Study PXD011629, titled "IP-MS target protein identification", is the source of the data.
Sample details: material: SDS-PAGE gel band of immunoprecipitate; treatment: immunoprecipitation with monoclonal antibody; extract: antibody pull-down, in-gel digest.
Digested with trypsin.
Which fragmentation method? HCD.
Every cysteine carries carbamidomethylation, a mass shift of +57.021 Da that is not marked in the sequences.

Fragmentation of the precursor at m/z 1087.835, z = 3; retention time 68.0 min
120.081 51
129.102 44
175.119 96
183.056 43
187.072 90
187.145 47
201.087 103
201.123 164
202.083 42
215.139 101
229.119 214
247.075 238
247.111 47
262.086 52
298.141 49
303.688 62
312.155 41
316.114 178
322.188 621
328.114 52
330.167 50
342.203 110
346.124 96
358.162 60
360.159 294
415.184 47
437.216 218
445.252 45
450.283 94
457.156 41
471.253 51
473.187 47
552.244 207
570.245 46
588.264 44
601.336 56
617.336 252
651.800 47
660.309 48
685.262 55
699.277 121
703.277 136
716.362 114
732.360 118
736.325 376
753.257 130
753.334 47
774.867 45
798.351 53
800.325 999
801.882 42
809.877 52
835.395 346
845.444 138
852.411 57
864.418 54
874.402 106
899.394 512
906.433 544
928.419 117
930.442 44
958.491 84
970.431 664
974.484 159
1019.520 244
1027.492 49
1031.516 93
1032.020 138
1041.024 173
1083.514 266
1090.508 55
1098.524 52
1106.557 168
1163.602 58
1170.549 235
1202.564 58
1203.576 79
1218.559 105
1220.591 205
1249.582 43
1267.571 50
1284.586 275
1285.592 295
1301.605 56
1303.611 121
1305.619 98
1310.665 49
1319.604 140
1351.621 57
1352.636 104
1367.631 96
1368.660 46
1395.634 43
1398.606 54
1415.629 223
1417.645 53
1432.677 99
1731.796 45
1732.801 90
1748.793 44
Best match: KM(+15.99)DLIDLEDETIDAEVMNSLAVTM(+15.99)DDFR
Estimated confidence: 99%
Competing matches: none in contention
Chemical formula: C136H221N33O53S3 | Share of listed intensity explained: 72% | Bonds covered: 21 of 27 | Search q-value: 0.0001 | Neutral mass: 3260.483 Da | Stretches of unproven order: K1-I5, D9-E10, D13-A14
Fragment annotation:
y1 175.119
y2 322.188
y3 437.216
y4 552.244
y5 699.277
y6 800.325
y7 899.394
y8 970.431
y9 1083.514
y10 1170.549
y11 1284.586
y12 1415.629
b5 617.336
b6 732.360
b7 845.444
b8 974.484
b10 1218.559
b11 1319.604
b11²⁺ 660.309
b12 1432.677
b14²⁺ 809.877
b15²⁺ 874.402
y6-CH4SO 736.325
y7-CH4SO 835.395
y8-CH4SO 906.433
y9-CH4SO 1019.520
y11-CH4SO 1220.591
y11-NH3 1267.571
y12-NH3 1398.606
b11-H2O 1301.605
internal-DA 187.072
internal-TI-CO 187.145
internal-AE 201.087
internal-SL 201.123
internal-NS 202.083
internal-TI 215.139
internal-DL 229.119
internal-TID-H2O 312.155
internal-DAE 316.114
internal-DET-H2O 328.114
internal-TID 330.167
internal-DLI 342.203
internal-DET 346.124
internal-DLE 358.162
internal-EVM 360.159
internal-DAEV 415.184
internal-DLED 473.187
imm(F) 120.081
y11 isotope 1285.592